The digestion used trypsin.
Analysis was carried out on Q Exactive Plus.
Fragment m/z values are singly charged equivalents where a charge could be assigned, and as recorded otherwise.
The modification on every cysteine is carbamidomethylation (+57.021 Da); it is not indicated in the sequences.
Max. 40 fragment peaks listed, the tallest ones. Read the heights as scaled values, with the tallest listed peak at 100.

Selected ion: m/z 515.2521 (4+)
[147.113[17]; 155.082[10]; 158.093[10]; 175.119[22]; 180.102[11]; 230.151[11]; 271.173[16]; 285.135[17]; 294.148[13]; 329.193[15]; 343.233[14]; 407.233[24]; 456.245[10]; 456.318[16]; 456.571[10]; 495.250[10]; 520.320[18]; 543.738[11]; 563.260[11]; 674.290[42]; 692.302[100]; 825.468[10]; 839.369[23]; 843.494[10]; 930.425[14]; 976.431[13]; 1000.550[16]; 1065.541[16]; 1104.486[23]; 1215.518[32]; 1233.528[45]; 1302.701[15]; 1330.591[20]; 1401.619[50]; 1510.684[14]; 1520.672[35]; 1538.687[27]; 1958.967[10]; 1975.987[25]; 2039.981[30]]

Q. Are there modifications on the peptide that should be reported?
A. Yes, modified as follows: oxidation on M16.

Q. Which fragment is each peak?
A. y1 = 147.113, y2-CH4SO = 230.151, int. FH = 285.135, y2 = 294.148, y5^2+ = 329.193, y3-CH4SO = 343.233, y3 = 407.233, y11^3+ = 456.245, y4-CH4SO = 456.318, y4 = 520.320, b9-H2O^2+ = 543.738, b6-H2O = 674.290, b6 = 692.302, y7 = 825.468, b7 = 839.369, b8 = 976.431, y9-NH3 = 1065.541, b9 = 1104.486, b10-H2O = 1215.518, b10 = 1233.528, y11-CH4SO = 1302.701, b11 = 1330.591, b12 = 1401.619, a13 = 1510.684, b13-H2O = 1520.672, b13 = 1538.687

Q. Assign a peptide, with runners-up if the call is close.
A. EAGRYDFHQEPAHILM(ox)K
Assignment confidence: confident, 99%

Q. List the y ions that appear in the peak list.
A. y1, y2, y3, y4, y5, y7 and y11.

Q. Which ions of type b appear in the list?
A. b6, b7, b8, b9, b10, b11, b12 and b13.

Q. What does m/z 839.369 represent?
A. The signal at m/z 839.369 corresponds to b7, namely the first 7 residues (EAGRYDF), charge 1+.

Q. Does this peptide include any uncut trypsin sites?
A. 1, namely after R4.